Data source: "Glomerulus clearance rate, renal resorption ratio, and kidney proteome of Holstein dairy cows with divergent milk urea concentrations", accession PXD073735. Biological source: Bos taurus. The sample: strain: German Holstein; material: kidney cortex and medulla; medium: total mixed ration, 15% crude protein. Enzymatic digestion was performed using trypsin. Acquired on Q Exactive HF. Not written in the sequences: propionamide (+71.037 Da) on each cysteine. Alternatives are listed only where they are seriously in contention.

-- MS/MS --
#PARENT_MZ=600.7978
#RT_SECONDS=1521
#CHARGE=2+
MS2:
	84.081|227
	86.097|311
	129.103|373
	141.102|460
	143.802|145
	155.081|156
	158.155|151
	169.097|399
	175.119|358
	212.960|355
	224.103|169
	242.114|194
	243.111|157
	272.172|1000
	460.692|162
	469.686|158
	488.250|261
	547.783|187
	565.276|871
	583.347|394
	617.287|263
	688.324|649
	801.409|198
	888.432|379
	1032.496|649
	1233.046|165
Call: APGSSLAESEPR
Certainty: near certain
PTMs: none
Elemental formula: C49H81N15O20
Precursor mass error: +2.3 ppm
Explained intensity: 72%
Bonds covered: 9 of 11
Residues whose order the peaks leave open: G3-S4, S9-E10
Marked peaks:
y1: 175.119
y2: 272.172
y4: 488.250
y5: 617.287
y6: 688.324
y7: 801.409
y8: 888.432
y10: 1032.496
y11++: 565.276
b2: 169.097
a2: 141.102
int. PG: 155.081
int. PGS-H2O: 224.103
int. PGS: 242.114
imm. L/I: 86.097